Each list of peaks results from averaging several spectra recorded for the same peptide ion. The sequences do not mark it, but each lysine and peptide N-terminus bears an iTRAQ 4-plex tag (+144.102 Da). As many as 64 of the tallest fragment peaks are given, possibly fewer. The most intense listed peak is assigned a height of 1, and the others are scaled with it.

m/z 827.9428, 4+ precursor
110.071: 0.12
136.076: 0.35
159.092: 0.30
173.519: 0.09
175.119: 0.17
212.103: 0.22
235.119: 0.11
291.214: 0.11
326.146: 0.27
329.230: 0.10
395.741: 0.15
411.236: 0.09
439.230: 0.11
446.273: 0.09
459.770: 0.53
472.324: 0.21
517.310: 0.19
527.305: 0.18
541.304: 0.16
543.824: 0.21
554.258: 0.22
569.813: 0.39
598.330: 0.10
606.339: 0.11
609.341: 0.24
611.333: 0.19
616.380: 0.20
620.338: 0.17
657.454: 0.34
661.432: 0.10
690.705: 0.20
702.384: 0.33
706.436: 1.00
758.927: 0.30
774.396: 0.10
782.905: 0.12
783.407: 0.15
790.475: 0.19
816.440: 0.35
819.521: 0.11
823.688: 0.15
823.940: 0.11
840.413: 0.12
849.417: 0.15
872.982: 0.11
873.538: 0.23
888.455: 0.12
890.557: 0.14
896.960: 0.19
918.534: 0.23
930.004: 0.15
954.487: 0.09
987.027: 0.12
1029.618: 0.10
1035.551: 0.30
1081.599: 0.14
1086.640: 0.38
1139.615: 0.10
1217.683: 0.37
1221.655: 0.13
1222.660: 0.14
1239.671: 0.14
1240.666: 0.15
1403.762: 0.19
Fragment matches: immonium Y 136.076 | immonium W 159.092 | y1 175.119 | internal PN 212.103 | internal PNN 326.146 | y4^2 329.230 | b4^2 395.741 | internal PNNI 439.230 | b5^2 459.770 | b6^2 541.304 | y9^2 543.824 | internal PNNID 554.258 | b7^2 569.813 | y10^2 609.341 | b8-18^2 611.333 | b8^2 620.338 | y4 657.454 | b3 661.432 | y17^3 690.705 | y11^2 702.384 | y12^2 758.927 | b11-17^2 774.396 | b11^2 782.905 | b11^2 isotope 783.407 | b4 790.475 | y13^2 816.440 | parent-17^4 823.688 | parent-17^4 isotope 823.940 | y14^2 872.982 | b13-17^2 888.455 | b13^2 896.960 | b5 918.534 | y15^2 930.004 | y16^2 987.027 | y8 1029.618 | y17^2 1035.551 | b6 1081.599 | y9 1086.640 | y10 1217.683 | b8-18 1221.655 | b8-18 isotope 1222.660 | b8 1239.671 | b8 isotope 1240.666 | y11 1403.762
ID: KLMEQYGTPNNIDIWMGGVSEPLKR
Confidence in the match: 99%
Runners-up: none in contention
Formula: C139[13C]9H238N37[15N]3O41S2; Theoretical neutral mass: 3307.7423 Da; Explained intensity: 72%; Cleavages seen: 17 of 24; Residues whose order the peaks leave open: K1-M3, G18-E21, P22-K24

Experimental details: The sample was sourced from Plasmodium falciparum. Fragmentation used: HCD.